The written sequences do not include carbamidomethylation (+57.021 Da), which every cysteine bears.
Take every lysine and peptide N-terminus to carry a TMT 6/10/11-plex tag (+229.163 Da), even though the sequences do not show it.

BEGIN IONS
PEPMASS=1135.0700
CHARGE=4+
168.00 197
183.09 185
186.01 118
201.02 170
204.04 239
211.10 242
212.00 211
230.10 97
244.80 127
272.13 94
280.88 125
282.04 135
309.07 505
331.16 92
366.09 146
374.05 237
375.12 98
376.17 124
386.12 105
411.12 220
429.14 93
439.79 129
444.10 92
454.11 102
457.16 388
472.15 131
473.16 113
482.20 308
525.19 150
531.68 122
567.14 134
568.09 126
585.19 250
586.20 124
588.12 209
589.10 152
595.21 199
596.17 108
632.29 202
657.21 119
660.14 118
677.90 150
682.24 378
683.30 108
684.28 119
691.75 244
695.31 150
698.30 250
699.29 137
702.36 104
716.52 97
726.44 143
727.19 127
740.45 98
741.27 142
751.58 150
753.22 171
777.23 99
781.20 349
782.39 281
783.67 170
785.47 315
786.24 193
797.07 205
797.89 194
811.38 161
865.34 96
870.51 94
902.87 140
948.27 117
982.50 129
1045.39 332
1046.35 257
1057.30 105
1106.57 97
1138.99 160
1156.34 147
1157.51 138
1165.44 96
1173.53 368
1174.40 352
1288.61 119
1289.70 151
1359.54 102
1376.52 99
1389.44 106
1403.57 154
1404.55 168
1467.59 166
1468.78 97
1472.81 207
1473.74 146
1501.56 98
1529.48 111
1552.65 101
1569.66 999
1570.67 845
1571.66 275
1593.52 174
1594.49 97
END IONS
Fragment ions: 457.16 = y4 | 585.19 = y5 | 698.30 = y6 | 811.38 = y7 | 1045.39 = y9 | 1173.53 = y10 | 1288.61 = y11 | 1359.54 = y12 | 1569.66 = y14 | 785.47 = y14^2 | 1529.48 = y28^2 | 386.12 = b1 | 588.12 = b3 | 632.29 = b8^2 | 1593.52 = b11 | 567.14 = y5-H2O | 657.21 = b4-H2O | 1165.44 = b8-H3PO4 | 691.75 = b10-H3PO4^2 | 1472.81 = y27^2 or y13 | 586.20 = y5+i | 699.29 = y6+i | 1046.35 = y9+i | 1570.67 = y14+i | 1594.49 = b11+i
Call: RSDSM[+15.9949]T[+79.9663]FLGCIPPNPFEVPLAEAIPLADQPHLLQPNAR (about even); else RSDS[+79.9663]M[+15.9949]TFLGCIPPNPFEVPLAEAIPLADQPHLLQPNAR (about even)
Protein: E3 ubiquitin-protein ligase UBR5 (UBR5, O95071); Residues: 2025-2062; Measured neutral mass: 4536.251 Da

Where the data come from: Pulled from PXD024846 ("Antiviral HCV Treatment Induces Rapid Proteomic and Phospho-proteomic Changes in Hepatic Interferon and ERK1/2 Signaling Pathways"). Sample species: Homo sapiens. Sample details: material: liver biopsy; clinical group: chronic hepatitis C virus infection; treatment: before and after direct-acting antiviral therapy mixed in TMT plex. What were the spectra measured on? Orbitrap Fusion. Low-resolution MS/MS; allow 0.5 m/z on fragment masses.